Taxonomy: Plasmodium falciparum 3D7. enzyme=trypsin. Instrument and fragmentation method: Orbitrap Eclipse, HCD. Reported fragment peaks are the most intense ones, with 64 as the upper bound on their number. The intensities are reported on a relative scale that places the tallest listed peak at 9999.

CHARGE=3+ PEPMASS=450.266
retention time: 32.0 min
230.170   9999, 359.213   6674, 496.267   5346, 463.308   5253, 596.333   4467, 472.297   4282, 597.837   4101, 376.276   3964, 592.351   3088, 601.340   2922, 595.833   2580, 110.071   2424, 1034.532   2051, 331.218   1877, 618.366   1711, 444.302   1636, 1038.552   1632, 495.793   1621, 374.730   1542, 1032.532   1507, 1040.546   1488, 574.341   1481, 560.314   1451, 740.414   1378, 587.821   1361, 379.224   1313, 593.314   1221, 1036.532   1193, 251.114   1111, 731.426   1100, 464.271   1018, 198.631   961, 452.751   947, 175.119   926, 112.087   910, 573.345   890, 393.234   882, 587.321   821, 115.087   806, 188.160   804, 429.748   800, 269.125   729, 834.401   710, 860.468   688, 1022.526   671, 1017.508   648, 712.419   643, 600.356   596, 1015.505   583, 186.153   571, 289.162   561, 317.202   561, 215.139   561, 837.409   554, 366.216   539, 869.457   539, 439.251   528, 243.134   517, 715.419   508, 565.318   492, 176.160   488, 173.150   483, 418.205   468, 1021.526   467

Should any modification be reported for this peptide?
Yes, modified as follows: a TMT 6/10/11-plex tag on the N-terminus and a TMT 6/10/11-plex tag on K7.

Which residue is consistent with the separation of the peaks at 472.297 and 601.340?
The match is glutamate (E): gap 129.043, residue mass 129.043.

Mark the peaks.
376.276 y1+ +K(tmt) | 463.308 y2+ +S | 592.351 y3+ +E | 374.730 y4++ +R | 439.251 y5++ +E | 495.793 y6++ +I | 359.213 b1+ +(tmt)-E | 472.297 b2+ +I | 601.340 b3+ +E | 379.224 b4++ +R | 574.341 y3-H2O+ | 731.426 y4-NH3+ | 366.216 y4-NH3++ | 860.468 y5-NH3+ | 740.414 b4-NH3+ | 869.457 b5-NH3+ | 331.218 a1+ | 444.302 a2+ | 573.345 a3+ | 112.087 imm. R-NH3 | 230.170 whole tag

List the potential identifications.
(tmt)-EIERESK(tmt)
Match probability: 99%

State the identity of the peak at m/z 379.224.
m/z 379.224: b4++, the first 4 residues (EIER), charge 2+.